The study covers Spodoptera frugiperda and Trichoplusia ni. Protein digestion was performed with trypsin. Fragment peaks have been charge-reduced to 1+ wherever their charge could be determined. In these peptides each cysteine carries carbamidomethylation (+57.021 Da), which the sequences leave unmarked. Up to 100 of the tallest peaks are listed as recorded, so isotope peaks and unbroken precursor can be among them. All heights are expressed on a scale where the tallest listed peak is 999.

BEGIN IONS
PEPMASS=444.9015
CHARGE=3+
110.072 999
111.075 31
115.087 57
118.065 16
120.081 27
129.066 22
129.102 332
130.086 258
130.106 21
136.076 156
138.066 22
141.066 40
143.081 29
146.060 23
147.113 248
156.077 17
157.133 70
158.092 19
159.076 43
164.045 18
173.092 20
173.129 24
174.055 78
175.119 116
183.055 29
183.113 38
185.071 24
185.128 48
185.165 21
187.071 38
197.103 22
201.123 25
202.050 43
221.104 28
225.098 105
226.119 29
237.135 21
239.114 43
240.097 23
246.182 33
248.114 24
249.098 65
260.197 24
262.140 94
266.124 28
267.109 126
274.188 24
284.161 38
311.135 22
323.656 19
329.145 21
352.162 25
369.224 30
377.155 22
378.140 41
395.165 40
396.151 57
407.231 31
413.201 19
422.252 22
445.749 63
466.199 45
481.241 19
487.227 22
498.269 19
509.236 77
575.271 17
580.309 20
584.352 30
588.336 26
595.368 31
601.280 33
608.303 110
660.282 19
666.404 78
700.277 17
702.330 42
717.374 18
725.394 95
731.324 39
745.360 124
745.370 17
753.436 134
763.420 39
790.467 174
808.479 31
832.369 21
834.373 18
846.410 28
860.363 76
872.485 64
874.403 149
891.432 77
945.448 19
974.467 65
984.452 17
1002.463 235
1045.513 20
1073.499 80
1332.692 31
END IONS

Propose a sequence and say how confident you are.
HEELVHEQALK (0.99)

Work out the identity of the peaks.
147.113 y1, 260.197 y2, 588.336 y5, 725.394 y6, 267.109 b2, 396.151 b3, 509.236 b4, 608.303 b5, 745.360 b6, 874.403 b7, 1002.463 b8, 1073.499 b9, 129.102 y1-18, 130.086 y1-17, 249.098 b2-18, 378.140 b3-18, 984.452 b8-18, 239.114 a2, 481.241 a4, 580.309 a5, 846.410 a7, 974.467 a8, 1332.692 p, 157.133 internal AL-28, 185.128 internal AL, 237.135 internal VH, 311.135 internal EQA-18, 329.145 internal EQA, 377.155 internal HEQ-18, 395.165 internal HEQ, 110.072 immonium H, 111.075 immonium H M+1, 130.106 y1-18 M+1

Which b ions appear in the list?
b2, b3, b4, b5, b6, b7, b8 and b9.